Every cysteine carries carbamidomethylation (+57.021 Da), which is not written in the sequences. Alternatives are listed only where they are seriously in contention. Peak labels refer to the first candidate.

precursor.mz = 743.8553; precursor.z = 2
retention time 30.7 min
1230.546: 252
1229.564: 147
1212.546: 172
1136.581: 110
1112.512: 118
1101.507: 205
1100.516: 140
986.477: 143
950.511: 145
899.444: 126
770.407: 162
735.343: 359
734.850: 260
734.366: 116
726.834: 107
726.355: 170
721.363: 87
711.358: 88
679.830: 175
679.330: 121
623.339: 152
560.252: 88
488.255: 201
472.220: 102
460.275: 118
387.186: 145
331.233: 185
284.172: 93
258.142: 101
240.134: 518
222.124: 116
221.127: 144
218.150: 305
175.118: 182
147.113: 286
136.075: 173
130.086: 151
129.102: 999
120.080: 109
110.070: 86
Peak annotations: y1 = 147.113 | y2 = 218.150 | y3 = 331.233 | y4 = 460.275 | y5 = 623.339 | y6 = 770.407 | y7 = 899.444 | y8 = 986.477 | y9 = 1100.516 | y10 = 1229.564 | y11++ = 679.330 | b2 = 258.142 | b3 = 387.186 | y1-H2O = 129.102 | y1-NH3 = 130.086 | y10-NH3 = 1212.546 | b2-H2O = 240.134 | precursor-H2O++ = 734.850 | precursor-NH3++ = 735.343 | imm(F) = 120.080 | imm(Y) = 136.075 | y11++ isotope = 679.830
Best match: EKENSEFYELAK (almost certain)
Mods: none
Elemental formula: C66H99N15O24
Bonds covered: 11 of 11
Precursor neutral mass: 1485.696 Da
Order not shown by the fragments: none

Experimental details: Experimental condition: run type: standard. Which fragmentation method? HCD. Source: synthetic peptides.